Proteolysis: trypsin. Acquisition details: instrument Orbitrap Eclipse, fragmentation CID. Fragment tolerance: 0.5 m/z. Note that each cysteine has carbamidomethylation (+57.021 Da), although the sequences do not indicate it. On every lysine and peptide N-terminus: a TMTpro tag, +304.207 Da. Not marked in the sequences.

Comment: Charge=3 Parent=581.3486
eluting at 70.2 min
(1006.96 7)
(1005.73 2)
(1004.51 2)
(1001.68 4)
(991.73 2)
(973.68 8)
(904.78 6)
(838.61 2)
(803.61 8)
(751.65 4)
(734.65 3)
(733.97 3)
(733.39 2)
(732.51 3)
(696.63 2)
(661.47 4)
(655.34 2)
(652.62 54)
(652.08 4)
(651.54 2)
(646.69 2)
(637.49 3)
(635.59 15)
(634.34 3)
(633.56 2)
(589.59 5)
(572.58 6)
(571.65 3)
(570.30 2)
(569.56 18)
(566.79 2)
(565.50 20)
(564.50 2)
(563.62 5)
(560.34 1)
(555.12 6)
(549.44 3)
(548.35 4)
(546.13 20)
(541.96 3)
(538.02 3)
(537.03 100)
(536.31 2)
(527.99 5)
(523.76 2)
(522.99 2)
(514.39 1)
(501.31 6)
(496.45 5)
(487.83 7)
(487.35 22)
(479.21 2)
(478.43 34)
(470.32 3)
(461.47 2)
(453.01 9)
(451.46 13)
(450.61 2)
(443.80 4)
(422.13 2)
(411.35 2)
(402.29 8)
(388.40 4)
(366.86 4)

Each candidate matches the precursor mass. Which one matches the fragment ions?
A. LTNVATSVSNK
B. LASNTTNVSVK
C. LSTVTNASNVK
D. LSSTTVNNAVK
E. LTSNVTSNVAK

Candidate A: LTNVATSVSNK. Count the b and y ions that match: 12 for A, 3 for B, 4 for C, 1 for D and 2 for E.

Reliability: 0.99
Identified fragments:
537.03 b8-H2O++
652.62 y3+
487.35 b7-H2O++
565.50 y2+
546.13 b8++
451.46 y1+
453.01 b6++
402.29 b5++
973.68 b7-H2O+
803.61 b5+
904.78 b6+
496.45 b7++
751.65 y4+
732.51 b4+
633.56 b3+
991.73 b7+
733.39 b4+ M+1
838.61 y5+